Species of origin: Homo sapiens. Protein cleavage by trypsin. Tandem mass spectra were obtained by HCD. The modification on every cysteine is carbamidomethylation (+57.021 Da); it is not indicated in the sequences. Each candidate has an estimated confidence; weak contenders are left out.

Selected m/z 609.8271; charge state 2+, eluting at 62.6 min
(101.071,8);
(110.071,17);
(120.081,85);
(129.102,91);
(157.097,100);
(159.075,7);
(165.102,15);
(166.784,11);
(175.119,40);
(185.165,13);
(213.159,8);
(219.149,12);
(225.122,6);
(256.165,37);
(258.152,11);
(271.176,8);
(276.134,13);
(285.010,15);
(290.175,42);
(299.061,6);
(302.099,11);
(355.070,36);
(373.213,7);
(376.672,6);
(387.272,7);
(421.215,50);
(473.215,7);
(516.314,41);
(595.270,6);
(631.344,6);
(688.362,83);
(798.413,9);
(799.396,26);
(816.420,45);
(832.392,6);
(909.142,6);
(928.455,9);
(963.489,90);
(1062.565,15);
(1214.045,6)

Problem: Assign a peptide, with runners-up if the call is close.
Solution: [Carbamyl]-LVFQGDEVLR
Conf.: almost certain

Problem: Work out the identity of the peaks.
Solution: imm. Q = 101.071 | imm. F = 120.081 | a1 = 129.102 | b1 = 157.097 | y1 = 175.119 | internal-VL-CO = 185.165 | internal-VL = 213.159 | b2 = 256.165 | y2-NH3 = 271.176 | internal-FQ = 276.134 | internal-GDE = 302.099 | y3 = 387.272 | y4 = 516.314 | y5 = 631.344 | y6 = 688.362 | y7-H2O = 798.413 | y7-NH3 = 799.396 | y7 = 816.420 | y8 = 963.489 | y9 = 1062.565